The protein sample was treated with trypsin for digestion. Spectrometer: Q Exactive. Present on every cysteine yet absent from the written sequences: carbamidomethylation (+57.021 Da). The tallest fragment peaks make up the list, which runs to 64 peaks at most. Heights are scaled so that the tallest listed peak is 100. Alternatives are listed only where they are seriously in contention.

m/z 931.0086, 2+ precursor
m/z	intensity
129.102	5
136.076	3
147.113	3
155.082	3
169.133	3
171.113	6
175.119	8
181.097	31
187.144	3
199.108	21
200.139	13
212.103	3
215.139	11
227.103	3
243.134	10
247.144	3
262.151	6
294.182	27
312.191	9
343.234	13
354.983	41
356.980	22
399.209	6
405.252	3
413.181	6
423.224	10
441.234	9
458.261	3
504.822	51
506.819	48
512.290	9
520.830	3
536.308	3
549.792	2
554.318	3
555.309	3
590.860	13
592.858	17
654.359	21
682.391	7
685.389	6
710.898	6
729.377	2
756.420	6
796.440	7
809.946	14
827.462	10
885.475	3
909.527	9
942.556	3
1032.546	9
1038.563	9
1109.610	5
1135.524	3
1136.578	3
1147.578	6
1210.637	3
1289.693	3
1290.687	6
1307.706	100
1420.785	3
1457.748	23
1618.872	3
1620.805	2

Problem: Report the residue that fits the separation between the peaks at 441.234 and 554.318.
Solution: Spacing 113.084 -> leucine or isoleucine (L/I), residue mass 113.084.

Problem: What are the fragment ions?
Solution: {"y1": 175.119, "y2": 262.151, "y3": 399.209, "y4": 512.290, "y6": 682.391, "y7": 796.440, "y8": 909.527, "y9": 1038.563, "y10": 1109.610, "y10(2+)": 555.309, "y11": 1210.637, "y12": 1307.706, "y12(2+)": 654.359, "y13": 1420.785, "y13(2+)": 710.898, "y15": 1618.872, "y15(2+)": 809.946, "b2": 243.134, "b4": 441.234, "b5": 554.318, "y12-H2O": 1289.693, "y12-NH3": 1290.687, "b4-H2O": 423.224, "b5-H2O": 536.308, "a2": 215.139, "a3": 312.191, "int(GL)": 171.113, "int(PT-H2O)": 181.097, "int(PT)": 199.108, "int(EP)": 227.103}

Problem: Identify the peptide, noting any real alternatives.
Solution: IEPTLPTAELNGLLHSR
Probability: 99%
Not ruled out: none
Probably mixed in: NLPAGHGLNAQTGVYEDLLAAGVADPVK, 3+, precursor 930.82. Ions: y1 147.113, y3 343.234, y4 458.261, y7 685.389, y8 756.420, y9 827.462